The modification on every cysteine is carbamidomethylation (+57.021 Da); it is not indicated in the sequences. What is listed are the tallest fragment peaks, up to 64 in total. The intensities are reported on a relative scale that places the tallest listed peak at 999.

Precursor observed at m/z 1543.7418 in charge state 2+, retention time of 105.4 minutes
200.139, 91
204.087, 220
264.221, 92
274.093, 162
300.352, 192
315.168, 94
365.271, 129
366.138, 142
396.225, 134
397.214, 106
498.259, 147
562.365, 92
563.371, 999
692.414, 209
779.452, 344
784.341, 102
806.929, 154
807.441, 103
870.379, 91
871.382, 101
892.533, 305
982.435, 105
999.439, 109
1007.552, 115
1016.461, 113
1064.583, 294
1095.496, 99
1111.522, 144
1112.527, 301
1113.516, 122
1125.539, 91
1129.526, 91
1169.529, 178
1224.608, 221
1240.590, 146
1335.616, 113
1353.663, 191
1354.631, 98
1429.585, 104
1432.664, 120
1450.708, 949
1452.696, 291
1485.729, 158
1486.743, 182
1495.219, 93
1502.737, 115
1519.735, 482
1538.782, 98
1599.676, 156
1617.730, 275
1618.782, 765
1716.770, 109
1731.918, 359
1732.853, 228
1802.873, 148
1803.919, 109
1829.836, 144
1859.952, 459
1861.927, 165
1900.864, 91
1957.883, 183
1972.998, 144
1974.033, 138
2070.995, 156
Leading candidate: QVSVTNDGSQLGALVS(ph)PECGDLSEPTTLK(+4)
Est. probability: 0.99
PTMs: phosphorylation on S16 and a SILAC label on K29; Calculated mass: 3085.4464 Da; Explained intensity: 71%; Protein: IQ motif and SEC7 domain-containing protein 1 (IQSEC1, Q6DN90); Protein positions: 196-224; Species: Homo sapiens
Explained peaks: 200.14 -> a(2), 264.22 -> y(2), 315.17 -> b(3), 365.27 -> y(3), 396.23 -> b(4)-H2O, 397.21 -> b(4)-NH3, 498.26 -> b(5)-NH3, 563.37 -> y(5), 692.41 -> y(6), 779.45 -> y(7), 784.34 -> b(8)-NH3, 870.38 -> b(9)-H2O, 871.38 -> b(9)-NH3, 892.53 -> y(8), 999.44 -> b(10)-NH3, 1007.55 -> y(9), 1016.46 -> b(10), 1064.58 -> y(10), 1111.52 -> b(11)-H2O, 1112.53 -> b(11)-NH3, 1169.53 -> b(12)-NH3, 1224.61 -> y(11), 1240.59 -> b(13)-NH3, 1335.62 -> y(12)-H2O, 1353.66 -> y(12), 1432.66 -> y(13)-H2O, 1450.71 -> y(13), 1519.74 -> y(14)-H3PO4, 1538.78 -> b(16)-H3PO4, 1599.68 -> y(14)-H2O, 1617.73 -> y(14), 1618.78 -> y(15)-H3PO4, 1716.77 -> y(15), 1829.84 -> y(16), 1859.95 -> y(18)-H3PO4, 1900.86 -> y(17), 1957.88 -> y(18), 1973.00 -> y(19)-H3PO4, 2071.00 -> y(19)

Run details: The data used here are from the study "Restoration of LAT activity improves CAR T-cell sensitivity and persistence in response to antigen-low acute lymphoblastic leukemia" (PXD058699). Sample origin: Homo sapiens. Recorded for this sample: strain: Jurkat (CD22BBz CAR clone) co-incubated with NALM6; material: cells; time: 15 min co-incubation; extract: phosphopeptides (TiO2 and Fe-NTA enrichment); fraction: high pH fraction 11. Protease used: trypsin. Mass spectrometer: Q Exactive HF-X. Fragmentation method: HCD.